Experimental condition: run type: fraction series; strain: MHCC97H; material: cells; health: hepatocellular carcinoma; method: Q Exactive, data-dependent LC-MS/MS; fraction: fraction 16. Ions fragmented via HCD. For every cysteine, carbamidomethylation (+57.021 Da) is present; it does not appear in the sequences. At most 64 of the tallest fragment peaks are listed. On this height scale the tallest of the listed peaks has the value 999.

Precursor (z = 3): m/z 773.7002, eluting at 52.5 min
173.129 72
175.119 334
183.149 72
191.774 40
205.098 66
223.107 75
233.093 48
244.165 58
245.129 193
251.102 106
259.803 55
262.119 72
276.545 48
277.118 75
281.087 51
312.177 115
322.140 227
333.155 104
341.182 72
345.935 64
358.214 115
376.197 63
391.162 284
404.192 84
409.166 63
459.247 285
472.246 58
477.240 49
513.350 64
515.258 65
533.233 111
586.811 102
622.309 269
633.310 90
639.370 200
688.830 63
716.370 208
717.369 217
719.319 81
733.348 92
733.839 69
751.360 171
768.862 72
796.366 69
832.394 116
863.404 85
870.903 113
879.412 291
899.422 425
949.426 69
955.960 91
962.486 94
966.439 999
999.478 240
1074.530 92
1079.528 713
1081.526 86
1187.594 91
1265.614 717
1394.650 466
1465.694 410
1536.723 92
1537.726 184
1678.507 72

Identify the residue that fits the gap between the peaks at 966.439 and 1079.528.
Delta = 113.089; match: leucine or isoleucine (L/I) (residue mass 113.084).

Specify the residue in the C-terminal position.
That is arginine (R).

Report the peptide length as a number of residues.
Number of residues: 20.

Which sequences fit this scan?
SAYSLGGFAAEWLSQEYFHR
Assignment confidence: very high

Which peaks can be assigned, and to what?
175.119 y1
312.177 y2
459.247 y3
622.309 y4
751.360 y5
879.412 y6
966.439 y7
1079.528 y8
1265.614 y9
633.310 y9(2+)
1394.650 y10
1465.694 y11
733.348 y11(2+)
1536.723 y12
768.862 y12(2+)
870.903 y14(2+)
899.422 y15(2+)
955.960 y16(2+)
999.478 y17(2+)
322.140 b3
409.166 b4
949.426 y7-NH3
688.830 y10-H2O(2+)
391.162 b4-H2O
205.098 internal-GF
223.107 internal-YS-CO
233.093 internal-YS-H2O
251.102 internal-YS
262.119 internal-GGF
333.155 internal-GGFA
515.258 internal-WLSQ

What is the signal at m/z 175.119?
The ion y1 accounts for m/z 175.119: the last residue (R), charge 1+.

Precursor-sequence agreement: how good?
With a calculated m/z of 773.6992, the error comes to +1.4 ppm.